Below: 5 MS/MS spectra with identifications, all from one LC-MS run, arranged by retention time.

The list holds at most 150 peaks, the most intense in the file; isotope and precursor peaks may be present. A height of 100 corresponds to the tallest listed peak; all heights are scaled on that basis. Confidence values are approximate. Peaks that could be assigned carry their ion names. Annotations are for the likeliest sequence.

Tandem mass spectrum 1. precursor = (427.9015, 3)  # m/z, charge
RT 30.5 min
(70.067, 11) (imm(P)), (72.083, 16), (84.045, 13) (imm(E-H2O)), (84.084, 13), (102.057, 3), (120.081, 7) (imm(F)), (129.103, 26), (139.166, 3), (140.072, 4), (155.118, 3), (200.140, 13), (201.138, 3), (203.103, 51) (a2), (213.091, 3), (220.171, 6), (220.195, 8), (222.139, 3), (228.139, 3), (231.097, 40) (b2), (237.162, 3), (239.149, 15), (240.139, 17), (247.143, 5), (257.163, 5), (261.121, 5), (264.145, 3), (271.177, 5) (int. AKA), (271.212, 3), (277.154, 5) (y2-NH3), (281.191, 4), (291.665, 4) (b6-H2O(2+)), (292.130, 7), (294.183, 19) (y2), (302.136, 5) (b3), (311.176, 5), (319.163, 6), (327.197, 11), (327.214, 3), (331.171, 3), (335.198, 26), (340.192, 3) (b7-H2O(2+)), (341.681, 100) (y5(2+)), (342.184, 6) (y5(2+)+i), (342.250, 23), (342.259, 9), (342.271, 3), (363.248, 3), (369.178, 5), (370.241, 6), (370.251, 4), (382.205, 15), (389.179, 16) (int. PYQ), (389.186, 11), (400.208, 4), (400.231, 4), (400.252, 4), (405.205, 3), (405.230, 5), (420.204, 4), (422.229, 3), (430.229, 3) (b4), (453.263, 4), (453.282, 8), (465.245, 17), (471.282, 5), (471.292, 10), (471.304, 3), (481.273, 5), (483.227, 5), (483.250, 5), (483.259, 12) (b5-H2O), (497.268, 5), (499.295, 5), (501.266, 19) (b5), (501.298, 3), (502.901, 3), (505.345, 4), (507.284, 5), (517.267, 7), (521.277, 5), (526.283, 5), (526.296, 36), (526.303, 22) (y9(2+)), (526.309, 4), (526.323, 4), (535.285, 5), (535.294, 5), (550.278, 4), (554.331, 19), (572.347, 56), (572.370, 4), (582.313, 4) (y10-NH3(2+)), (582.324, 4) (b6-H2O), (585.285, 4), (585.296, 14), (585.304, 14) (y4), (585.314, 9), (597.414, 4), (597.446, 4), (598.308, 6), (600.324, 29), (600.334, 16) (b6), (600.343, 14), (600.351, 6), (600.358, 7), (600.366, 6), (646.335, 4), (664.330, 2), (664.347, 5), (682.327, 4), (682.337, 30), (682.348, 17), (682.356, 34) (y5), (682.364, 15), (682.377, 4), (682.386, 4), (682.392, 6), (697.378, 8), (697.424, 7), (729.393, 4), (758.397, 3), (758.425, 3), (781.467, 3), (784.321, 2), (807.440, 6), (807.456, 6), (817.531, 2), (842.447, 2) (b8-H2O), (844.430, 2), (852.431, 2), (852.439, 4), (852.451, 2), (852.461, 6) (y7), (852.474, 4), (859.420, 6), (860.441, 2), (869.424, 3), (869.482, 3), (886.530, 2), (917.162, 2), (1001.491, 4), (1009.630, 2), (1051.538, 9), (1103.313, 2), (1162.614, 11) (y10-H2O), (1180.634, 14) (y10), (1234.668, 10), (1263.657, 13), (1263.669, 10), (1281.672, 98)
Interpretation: TEAKAVPYQKF (confident, 99%)

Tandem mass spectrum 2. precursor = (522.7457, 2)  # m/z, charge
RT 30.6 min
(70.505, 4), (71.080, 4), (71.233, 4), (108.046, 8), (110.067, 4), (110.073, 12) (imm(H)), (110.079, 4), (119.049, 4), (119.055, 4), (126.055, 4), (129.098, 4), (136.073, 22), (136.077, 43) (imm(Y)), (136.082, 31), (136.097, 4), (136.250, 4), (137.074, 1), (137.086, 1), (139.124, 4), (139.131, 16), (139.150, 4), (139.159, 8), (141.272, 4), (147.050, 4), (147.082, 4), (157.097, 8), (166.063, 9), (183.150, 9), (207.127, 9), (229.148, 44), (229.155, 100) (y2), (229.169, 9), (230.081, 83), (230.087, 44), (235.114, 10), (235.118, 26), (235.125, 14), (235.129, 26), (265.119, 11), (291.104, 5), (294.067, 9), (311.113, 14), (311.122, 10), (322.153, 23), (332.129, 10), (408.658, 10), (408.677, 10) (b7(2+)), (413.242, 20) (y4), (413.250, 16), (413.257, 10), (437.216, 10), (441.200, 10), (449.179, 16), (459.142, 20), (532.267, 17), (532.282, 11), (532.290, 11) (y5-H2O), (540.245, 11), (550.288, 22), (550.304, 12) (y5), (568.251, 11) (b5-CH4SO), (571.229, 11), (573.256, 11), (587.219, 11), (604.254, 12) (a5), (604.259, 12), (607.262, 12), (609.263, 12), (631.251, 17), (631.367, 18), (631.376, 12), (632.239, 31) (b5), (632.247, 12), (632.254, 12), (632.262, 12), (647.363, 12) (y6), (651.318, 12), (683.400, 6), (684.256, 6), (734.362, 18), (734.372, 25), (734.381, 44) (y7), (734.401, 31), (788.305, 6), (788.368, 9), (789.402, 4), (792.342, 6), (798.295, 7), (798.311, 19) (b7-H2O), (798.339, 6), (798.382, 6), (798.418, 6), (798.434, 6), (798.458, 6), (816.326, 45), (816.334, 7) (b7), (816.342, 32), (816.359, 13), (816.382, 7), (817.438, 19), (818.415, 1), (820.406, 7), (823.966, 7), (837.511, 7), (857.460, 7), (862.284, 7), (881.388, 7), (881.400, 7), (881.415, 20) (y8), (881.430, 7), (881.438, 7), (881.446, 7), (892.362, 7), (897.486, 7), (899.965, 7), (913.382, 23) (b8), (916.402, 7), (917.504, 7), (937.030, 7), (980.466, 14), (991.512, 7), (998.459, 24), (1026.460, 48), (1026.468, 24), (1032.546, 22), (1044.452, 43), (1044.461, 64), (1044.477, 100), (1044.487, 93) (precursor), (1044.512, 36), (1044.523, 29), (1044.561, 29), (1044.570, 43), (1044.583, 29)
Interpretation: YM(ox)SPHPSPL (confident, 99%)

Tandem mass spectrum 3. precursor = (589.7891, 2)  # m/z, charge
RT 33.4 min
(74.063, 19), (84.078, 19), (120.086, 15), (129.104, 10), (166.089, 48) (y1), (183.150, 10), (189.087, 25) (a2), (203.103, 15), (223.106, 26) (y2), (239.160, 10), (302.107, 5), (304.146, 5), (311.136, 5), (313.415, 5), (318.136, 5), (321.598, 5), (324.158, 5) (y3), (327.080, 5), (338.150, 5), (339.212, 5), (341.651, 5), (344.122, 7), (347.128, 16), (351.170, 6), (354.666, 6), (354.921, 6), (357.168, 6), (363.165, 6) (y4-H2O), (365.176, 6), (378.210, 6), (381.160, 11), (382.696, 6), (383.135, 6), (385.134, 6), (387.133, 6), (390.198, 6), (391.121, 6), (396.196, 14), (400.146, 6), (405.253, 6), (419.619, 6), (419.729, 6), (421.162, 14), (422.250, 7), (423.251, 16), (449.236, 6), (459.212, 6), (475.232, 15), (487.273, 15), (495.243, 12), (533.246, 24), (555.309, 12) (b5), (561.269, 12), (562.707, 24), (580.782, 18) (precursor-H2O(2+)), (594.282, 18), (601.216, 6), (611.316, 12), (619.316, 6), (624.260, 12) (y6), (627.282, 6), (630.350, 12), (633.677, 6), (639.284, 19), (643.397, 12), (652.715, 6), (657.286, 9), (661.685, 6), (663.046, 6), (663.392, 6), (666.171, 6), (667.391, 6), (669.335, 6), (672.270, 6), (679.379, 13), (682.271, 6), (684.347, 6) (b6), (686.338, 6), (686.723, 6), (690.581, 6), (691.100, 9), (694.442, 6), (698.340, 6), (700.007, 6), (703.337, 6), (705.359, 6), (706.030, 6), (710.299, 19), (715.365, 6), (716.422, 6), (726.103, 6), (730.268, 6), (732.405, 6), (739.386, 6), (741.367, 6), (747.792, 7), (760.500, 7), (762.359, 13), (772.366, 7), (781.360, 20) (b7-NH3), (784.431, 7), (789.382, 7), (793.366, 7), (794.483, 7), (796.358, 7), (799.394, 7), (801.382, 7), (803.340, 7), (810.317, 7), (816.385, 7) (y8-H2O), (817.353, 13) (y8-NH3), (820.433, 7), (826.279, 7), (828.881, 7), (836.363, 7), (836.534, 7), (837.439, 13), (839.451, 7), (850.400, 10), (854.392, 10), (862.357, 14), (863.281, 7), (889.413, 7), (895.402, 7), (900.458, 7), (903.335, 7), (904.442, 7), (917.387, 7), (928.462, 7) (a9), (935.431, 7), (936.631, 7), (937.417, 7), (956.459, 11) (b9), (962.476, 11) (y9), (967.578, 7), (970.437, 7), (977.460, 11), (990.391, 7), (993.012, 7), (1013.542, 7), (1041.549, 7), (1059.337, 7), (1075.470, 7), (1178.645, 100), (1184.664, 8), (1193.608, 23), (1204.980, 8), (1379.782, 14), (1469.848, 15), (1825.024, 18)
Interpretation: SEKPLENGTGF (probable, 90%)

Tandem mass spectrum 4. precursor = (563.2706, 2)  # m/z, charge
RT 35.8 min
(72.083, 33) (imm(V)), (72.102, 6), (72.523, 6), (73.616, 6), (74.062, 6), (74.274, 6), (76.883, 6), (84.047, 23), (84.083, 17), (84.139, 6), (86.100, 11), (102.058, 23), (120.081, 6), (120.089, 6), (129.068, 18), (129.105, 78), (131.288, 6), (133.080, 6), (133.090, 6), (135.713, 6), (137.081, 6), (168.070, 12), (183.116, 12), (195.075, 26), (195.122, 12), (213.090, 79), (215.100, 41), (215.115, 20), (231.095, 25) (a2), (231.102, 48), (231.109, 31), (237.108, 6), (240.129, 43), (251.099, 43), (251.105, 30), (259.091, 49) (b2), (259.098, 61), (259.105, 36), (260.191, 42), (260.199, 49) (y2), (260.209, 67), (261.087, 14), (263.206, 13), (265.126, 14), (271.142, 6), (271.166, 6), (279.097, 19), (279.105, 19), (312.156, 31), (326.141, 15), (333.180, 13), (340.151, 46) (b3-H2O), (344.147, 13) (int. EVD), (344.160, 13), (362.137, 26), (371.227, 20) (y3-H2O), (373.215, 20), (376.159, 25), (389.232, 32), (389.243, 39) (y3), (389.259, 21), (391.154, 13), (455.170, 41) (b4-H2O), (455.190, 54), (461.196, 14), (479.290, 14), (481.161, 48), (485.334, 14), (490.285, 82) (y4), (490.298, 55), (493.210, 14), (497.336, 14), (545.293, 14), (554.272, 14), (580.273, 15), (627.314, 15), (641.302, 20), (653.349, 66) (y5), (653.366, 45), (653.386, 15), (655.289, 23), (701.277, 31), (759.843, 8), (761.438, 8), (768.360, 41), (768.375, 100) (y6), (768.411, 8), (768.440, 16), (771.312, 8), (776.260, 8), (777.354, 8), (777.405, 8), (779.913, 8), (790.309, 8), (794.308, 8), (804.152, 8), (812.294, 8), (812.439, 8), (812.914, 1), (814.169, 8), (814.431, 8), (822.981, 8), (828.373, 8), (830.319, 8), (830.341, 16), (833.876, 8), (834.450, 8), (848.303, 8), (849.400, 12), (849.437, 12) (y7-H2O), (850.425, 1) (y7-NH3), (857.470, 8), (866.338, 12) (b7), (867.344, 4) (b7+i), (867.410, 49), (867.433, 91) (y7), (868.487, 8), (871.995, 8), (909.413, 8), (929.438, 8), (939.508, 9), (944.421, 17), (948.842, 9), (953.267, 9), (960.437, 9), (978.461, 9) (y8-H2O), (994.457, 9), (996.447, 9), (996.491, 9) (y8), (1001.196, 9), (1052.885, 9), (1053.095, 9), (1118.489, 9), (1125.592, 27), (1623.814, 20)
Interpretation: EEVDYTEKL (confident, 99%)

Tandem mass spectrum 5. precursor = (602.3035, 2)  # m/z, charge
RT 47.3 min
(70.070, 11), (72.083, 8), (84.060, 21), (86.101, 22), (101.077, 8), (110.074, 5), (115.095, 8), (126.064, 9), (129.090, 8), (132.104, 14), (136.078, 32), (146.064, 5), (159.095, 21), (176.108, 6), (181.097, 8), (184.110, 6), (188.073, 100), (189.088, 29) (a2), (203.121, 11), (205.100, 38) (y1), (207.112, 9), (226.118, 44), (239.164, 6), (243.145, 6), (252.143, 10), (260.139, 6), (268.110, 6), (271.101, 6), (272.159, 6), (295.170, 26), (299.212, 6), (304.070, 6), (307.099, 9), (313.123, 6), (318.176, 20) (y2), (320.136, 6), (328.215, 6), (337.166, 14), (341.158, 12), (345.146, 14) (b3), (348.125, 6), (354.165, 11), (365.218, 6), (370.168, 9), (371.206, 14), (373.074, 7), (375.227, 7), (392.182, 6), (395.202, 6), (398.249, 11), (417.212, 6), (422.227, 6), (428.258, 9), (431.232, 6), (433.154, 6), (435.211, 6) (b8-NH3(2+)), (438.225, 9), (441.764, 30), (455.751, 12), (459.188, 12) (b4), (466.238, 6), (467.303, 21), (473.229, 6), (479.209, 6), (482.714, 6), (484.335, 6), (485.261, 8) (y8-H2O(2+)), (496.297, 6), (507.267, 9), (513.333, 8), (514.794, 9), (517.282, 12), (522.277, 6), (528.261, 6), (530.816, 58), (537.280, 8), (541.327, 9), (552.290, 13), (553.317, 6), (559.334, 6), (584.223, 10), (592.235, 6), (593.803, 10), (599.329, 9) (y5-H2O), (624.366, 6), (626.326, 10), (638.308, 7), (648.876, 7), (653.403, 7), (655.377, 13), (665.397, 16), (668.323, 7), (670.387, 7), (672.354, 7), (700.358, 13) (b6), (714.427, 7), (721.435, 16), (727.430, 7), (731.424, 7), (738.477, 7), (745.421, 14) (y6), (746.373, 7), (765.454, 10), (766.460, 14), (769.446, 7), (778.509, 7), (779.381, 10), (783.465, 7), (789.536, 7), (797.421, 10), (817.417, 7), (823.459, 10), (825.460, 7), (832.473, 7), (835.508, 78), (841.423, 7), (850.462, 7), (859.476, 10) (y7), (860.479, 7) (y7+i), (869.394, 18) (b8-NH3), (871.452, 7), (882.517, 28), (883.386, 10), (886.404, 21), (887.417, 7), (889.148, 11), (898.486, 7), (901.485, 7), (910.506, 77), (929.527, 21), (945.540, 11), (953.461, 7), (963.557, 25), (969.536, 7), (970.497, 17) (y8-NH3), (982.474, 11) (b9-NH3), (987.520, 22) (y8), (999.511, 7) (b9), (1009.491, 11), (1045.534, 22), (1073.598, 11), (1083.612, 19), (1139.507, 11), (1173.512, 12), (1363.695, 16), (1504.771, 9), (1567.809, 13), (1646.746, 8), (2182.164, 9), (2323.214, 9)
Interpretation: SEQNKLGELW (confident, 99%)

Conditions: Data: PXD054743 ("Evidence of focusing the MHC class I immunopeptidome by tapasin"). Species of origin: Homo sapiens. Experimental condition: strain: LCL 721.220; material: B-lymphoblast cell line; genotype: HLA-B*44:05 with tapasin; extract: MHC class I immunoaffinity purified peptides, acid eluted; fraction: 2. These peptides were analyzed without prior protease digestion. The peptides were measured on TripleTOF 5600.